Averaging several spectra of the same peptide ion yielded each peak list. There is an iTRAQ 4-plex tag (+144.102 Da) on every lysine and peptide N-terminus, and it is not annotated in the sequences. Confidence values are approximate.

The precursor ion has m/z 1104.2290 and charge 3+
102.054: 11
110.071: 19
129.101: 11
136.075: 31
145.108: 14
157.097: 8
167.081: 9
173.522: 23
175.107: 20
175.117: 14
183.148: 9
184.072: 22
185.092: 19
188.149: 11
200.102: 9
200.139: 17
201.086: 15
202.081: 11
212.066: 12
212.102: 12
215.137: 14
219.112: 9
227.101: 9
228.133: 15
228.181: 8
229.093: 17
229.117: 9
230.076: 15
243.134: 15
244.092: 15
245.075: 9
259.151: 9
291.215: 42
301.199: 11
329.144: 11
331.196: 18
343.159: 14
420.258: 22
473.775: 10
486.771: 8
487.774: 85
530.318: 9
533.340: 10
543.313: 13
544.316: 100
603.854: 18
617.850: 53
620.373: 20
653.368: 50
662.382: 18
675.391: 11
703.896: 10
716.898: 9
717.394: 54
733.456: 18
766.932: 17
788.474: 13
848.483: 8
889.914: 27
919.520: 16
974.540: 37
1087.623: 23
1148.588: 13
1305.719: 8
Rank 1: KEELGELFAQVPSMGEEGGDADLSIEK, probability 99%
Modifications: only the fixed ones
Calculated monoisotopic mass: 3309.6652 Da
Matched intensity: 66%
Order not shown by the fragments: K1-E3, G5-E6, P12-E17, G18-D20
Annotated peaks:
102.054  E immonium
145.108  tag ion
157.097  internal PS-28
167.081  internal PS-18
185.092  internal PS
200.102  internal AQ
200.139  internal QV-28
215.137  internal EL-28
219.112  internal FA
228.133  internal QV
229.117  internal DL
230.076  internal GGD
243.134  internal EL
244.092  internal EGG
291.215  y1
420.258  y2
487.774  b6^2
533.340  y3
544.316  b7^2
617.850  b8^2
620.373  y4
653.368  b9^2
675.391  b3
717.394  b10^2
733.456  y5
766.932  b11^2
788.474  b4
848.483  y6
889.914  y16^2
919.520  y7
974.540  b6
1087.623  b7
1148.588  y10
1305.719  b9

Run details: The sample was obtained from Plasmodium falciparum. These are HCD spectra.